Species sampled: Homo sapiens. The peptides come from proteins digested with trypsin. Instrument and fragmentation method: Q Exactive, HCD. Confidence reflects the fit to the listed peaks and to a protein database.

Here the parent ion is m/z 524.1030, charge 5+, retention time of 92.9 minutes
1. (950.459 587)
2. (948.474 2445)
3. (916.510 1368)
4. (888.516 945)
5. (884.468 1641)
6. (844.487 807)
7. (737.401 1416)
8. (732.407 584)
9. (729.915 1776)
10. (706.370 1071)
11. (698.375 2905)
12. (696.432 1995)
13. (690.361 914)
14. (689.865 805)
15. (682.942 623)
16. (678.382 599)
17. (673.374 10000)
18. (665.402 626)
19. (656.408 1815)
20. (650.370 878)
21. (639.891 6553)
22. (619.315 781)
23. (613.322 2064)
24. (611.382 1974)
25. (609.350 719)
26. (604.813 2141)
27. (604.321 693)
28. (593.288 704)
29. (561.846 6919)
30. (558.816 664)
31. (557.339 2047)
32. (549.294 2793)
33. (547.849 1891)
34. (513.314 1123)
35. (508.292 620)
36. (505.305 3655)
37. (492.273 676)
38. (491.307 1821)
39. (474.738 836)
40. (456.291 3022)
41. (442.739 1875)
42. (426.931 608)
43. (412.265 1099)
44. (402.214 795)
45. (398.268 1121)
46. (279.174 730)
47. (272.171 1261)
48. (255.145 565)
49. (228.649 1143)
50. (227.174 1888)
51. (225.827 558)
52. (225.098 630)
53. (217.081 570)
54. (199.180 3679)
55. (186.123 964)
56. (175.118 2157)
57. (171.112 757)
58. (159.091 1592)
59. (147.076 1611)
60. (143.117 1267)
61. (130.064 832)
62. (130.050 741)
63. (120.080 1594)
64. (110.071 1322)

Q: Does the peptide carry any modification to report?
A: No modification to report.

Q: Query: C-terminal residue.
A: R, that is, arginine.

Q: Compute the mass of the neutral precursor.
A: Using (m/z − 1.00728) × 5, the mass is 2615.479 Da.

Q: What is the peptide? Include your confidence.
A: ANRRVLLWLVGLQNVFSHQLPR
Match confidence: almost certain

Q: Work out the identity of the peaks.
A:
| m/z | ion |
|---|---|
| 110.071 | imm. H |
| 120.080 | imm. F |
| 143.117 | GL-CO internal |
| 159.091 | imm. W |
| 171.112 | GL internal |
| 175.118 | y1 |
| 199.180 | LL-CO internal |
| 225.098 | SH internal |
| 227.174 | LL internal |
| 255.145 | y2-NH3 |
| 272.171 | y2 |
| 412.265 | b7++ |
| 426.931 | b11+++ |
| 442.739 | y7++ |
| 492.273 | y8++ |
| 505.305 | b8++ |
| 513.314 | y4 |
| 549.294 | y9++ |
| 561.846 | b9++ |
| 604.321 | y10-H2O++ |
| 604.813 | y10-NH3++ |
| 611.382 | b10++ |
| 613.322 | y10++ |
| 639.891 | b11++ |
| 650.370 | y5 |
| 689.865 | y12-NH3++ |
| 690.361 | y12-NH3++ 13C |
| 696.432 | b12++ |
| 698.375 | y12++ |
| 737.401 | y6 |
| 884.468 | y7 |

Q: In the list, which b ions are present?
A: b7, b8, b9, b10, b11 and b12.

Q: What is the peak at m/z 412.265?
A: m/z 412.265 is b7++: the first 7 residues (ANRRVLL), charge 2+.

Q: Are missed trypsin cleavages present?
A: Missed cleavage count: 2; located after R3 and R4.